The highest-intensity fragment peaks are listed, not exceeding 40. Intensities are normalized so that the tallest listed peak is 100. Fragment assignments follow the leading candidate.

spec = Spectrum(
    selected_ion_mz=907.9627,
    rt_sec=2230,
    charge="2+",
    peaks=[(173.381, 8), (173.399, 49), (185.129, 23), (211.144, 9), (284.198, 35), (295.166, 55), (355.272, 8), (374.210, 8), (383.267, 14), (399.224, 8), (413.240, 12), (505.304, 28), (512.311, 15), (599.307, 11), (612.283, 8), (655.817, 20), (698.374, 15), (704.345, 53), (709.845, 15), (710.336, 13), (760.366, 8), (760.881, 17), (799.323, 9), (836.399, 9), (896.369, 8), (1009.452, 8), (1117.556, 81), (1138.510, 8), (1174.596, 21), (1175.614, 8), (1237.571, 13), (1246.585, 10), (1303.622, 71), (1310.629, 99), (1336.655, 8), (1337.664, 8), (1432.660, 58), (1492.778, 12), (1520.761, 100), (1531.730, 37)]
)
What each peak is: 295.166 [y2+ +YL]; 505.304 [y4+ +PI]; 1117.556 [y9+]; 1303.622 [y11+ +GE]; 1432.660 [y12+ +E]; 1531.730 [y13+ +V]; 185.129 [b2+ +IA]; 284.198 [b3+ +V]; 383.267 [b4+ +V]; 512.311 [b5+ +E]; 698.374 [b7+ +GE]; 1310.629 [b12+]; 655.817 [b12++]; 704.345 [b13++ +P]; 1520.761 [b14+ +I]; 760.881 [b14++]; 355.272 [a4+]; 1492.778 [a14+]; 211.144 [internal PI]; 374.210 [internal PIY]; 399.224 [internal AVVE]
Top hit: IAVVEGEPDRDEPIYL
How sure: 99%
Theoretical neutral mass: 1813.9098 Da; Share of listed intensity explained: 77%; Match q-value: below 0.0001; Organism: Ferrimicrobium acidiphilum; Residues whose order the peaks leave open: I1-A2, G6-E7, P8-E12, Y15-L16

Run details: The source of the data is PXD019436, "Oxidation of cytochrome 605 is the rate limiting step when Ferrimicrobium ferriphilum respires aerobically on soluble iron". Biological source: Ferrimicrobium acidiphilum DSM 19497. Recorded for this sample: run type: fraction series; strain: DSM 19497; material: cells; fraction: basic reverse phase fraction 04. Digested with trypsin. Acquired on Orbitrap Fusion with HCD.